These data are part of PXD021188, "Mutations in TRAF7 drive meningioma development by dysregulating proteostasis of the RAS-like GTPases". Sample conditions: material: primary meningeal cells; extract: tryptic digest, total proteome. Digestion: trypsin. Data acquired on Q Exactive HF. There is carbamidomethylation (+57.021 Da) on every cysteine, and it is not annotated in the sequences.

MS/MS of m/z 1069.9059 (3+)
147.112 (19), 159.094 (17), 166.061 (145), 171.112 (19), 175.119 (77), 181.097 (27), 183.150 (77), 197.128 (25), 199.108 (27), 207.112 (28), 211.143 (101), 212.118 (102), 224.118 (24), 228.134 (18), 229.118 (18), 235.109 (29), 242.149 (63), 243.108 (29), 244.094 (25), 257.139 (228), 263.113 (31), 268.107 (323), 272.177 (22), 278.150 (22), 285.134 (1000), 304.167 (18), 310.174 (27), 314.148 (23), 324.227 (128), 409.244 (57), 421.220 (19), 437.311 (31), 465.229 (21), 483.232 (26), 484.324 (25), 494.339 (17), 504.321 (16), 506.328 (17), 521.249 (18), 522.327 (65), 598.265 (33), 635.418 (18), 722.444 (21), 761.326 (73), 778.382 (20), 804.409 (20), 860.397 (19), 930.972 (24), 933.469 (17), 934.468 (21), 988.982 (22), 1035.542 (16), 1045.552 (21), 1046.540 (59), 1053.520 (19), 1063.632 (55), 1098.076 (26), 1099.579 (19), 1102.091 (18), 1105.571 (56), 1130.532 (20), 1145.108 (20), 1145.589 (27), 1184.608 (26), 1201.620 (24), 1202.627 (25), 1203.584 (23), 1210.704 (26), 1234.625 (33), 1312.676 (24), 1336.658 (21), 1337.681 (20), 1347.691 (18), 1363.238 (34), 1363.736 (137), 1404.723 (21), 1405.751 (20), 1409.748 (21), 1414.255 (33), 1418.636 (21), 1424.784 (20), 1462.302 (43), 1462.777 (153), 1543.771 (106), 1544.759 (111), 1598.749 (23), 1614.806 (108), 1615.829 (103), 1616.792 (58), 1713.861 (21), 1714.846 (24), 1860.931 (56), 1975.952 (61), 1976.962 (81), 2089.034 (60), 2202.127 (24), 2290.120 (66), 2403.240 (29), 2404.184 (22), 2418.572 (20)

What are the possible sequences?
FHPTPLLLSLLDFVAPSRPFVVYCQYK, secure, 99%

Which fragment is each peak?
mz,ion
147.11,y1
257.14,a2
285.13,b2
310.17,y2
324.23,int PLL
409.24,int PTPL
437.31,int PLLL
465.23,b4-18
483.23,b4
522.33,int PTPLL
598.27,y4
761.33,y5
860.40,y6
930.97,y15^2+
1201.62,y20^2+
1203.58,y9
1363.24,y23^2+
1462.30,y25^2+
1543.77,y12
1614.81,y13
1713.86,y14
1860.93,y15
1975.95,y16
1976.96,y16 isotope
2089.03,y17
2202.13,y18

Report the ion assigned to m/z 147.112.
m/z 147.112 = y1; the last residue (K), charge 1+.